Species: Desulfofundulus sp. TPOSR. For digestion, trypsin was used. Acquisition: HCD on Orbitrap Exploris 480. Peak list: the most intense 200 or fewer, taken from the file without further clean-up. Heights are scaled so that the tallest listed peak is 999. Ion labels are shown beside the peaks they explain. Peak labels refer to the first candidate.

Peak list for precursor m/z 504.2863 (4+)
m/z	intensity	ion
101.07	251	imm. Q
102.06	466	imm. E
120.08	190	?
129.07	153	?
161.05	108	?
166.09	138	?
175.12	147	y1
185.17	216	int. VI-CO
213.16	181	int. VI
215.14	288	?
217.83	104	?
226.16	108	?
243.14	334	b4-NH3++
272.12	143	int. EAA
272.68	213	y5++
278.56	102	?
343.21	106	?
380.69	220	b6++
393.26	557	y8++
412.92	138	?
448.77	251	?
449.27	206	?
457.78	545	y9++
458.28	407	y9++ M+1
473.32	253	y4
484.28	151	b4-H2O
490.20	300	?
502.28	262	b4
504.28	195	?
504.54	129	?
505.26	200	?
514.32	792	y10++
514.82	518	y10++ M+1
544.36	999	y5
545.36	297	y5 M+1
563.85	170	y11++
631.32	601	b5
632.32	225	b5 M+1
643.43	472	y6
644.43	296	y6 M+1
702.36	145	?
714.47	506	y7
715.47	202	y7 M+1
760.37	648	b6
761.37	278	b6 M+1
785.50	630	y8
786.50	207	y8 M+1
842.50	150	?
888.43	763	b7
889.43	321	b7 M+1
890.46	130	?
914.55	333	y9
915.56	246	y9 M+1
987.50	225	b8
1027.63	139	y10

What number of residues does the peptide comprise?
Length: 18 residues.

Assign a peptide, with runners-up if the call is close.
LRMTEEQVIEAAVAAVKR - secure

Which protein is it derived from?
2-isopropylmalate synthase (leuA, A0A1M6E579, Desulfofundulus thermosubterraneus), residues 111 to 128.